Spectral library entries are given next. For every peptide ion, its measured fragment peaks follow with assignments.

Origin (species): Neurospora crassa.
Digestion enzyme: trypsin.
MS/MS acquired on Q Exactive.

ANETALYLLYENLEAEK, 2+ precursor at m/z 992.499
110.072 344
120.081 454
129.103 637 y1-H2O
130.087 217 y1-NH3
136.076 837 imm(Y)
141.066 191
147.113 559 y1
159.092 485
169.061 355 b2-NH3
173.093 339 internal TA
175.120 270
184.074 411
185.129 191 internal AL
186.088 999 b2
213.088 213
226.083 337 internal NE-H2O
228.134 304 internal NL
233.166 183
244.093 597 internal NE
249.160 354 internal LY-CO
254.150 190
258.147 280 y2-H2O
268.167 173 internal TAL-H2O
276.157 213 y2
277.156 546 internal LY
284.125 249
286.177 272 internal TAL
293.114 281 internal YE
298.104 287 b3-NH3
315.132 425 b3
327.131 461 internal NET-H2O
345.141 218 internal NET
347.193 675 y3
357.177 296 internal ENL
381.141 619
390.242 318 internal LYL
398.168 463 b4-H2O
399.152 363 b4-NH3
407.156 415 internal YEN
412.258 239
416.179 302 b4
424.183 228
428.214 233 internal NLEA
452.178 568
458.227 228 y4-H2O
469.202 422 b5-H2O
470.190 342 b5-NH3
476.236 597 y4
487.214 331 b5
520.238 259 internal LYEN
546.310 228
555.280 256
565.265 216
582.285 216 b6-H2O
583.273 358 b6-NH3
589.320 341 y5
600.300 255 b6
703.370 537 y6
832.410 480 y7
995.469 966 y8
1031.491 209
1108.560 669 y9
1221.640 458 y10
1384.698 327 y11
Posterior probability: 0.99

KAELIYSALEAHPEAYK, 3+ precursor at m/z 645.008
102.056 79 imm(E)
104.053 79
110.072 796 imm(H)
120.081 308
129.103 999 y1-H2O
130.087 337 y1-NH3
132.102 170
136.076 589 imm(Y)
141.066 181
147.113 458 y1
155.082 68
159.093 69
169.061 186
173.129 148
175.119 216
183.114 77 b2-NH3
185.165 141
186.088 370
199.181 574
201.087 281
201.124 223
203.140 415
209.104 66
215.139 67
217.082 598
221.129 199
224.104 74
227.103 178
227.176 529
233.166 193
237.124 325
243.135 184
261.160 74
265.119 618
270.108 76
283.144 67
288.119 896
296.196 138
298.140 228 internal PEA
310.178 68 y2
312.157 150 b3-NH3
314.171 237 internal AEL
314.207 129
338.146 76 internal EAH
381.214 135 y3
383.194 166
401.205 415 internal SALE
412.190 127
425.239 189 b4-NH3
432.228 227
433.223 155
435.195 104 internal EAHP
442.265 133 b4
461.203 133 internal PEAY
486.298 149
496.273 140
555.347 146 b5
607.310 703 y5
609.309 66
744.366 146 y6
815.402 83 y7
833.409 77
876.485 77 b8
944.445 151 y8
Posterior probability: 0.99

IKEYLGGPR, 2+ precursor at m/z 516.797
102.056 74 imm(E)
110.072 197
112.088 46 imm(R-NH3)
115.087 22
116.072 23
128.082 16
129.103 999
130.087 71
136.076 73 imm(Y)
147.113 66
157.097 18
158.093 62 y1-NH3
159.077 21
159.113 17
169.098 18
169.134 23
173.129 46
175.106 17
175.120 248 y1
183.150 20
185.165 53
187.144 19
195.113 25
197.129 68
200.140 24
201.124 136
203.104 17
212.141 48
213.160 21
215.139 21
218.151 61
225.100 93
226.120 20
227.103 22
229.118 132
231.098 20
240.135 83
242.187 54 b2
255.146 92 y2-NH3
269.125 21
271.177 23
286.142 61
287.138 24
288.204 216
290.162 18
291.167 23
302.162 24
312.166 47 y3-NH3
369.189 60 y4-NH3
371.232 23 b3
386.214 141 y4
405.209 49
460.257 71 y8++
499.300 117 y5
591.271 86
615.324 19
662.363 256 y6
689.328 71
690.343 75
693.404 94
773.393 24 y7-H2O
791.406 542 y7
803.437 33
919.511 72 y8
Posterior probability: 0.99

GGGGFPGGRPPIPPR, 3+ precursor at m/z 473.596
101.072 149
110.072 502
112.088 156 imm(R-NH3)
115.051 98 b2
115.087 161
120.081 716 imm(F)
129.103 652
136.076 999
141.103 130
143.118 204
147.113 96
157.134 121
158.093 216 y1-NH3
159.092 186
169.098 269
171.113 238
175.120 717 y1
177.103 82
183.113 104
187.144 82
189.103 126
190.098 89
199.181 120
201.124 90
207.113 141
212.139 93
217.098 204
226.119 105
229.095 151 b4
237.124 280
255.146 175 y2-NH3
265.118 105
272.174 82 y2
274.120 196
284.198 157
299.140 81
305.162 164
326.184 84
331.139 109
348.168 259
348.543 89
352.200 150 y3-NH3
361.200 120
368.205 243 internal PGGR
369.227 164 y3
407.194 83
447.231 201
448.235 230
513.799 117 y10-NH3++
522.311 961 y10++
524.264 123
546.303 125
547.305 234
632.320 305
635.296 104
647.400 144
659.387 80 y6-NH3
660.387 138
661.391 275
675.397 211
676.415 508 y6
770.394 101
774.474 155
929.532 83 y9-NH3
Posterior probability: 0.99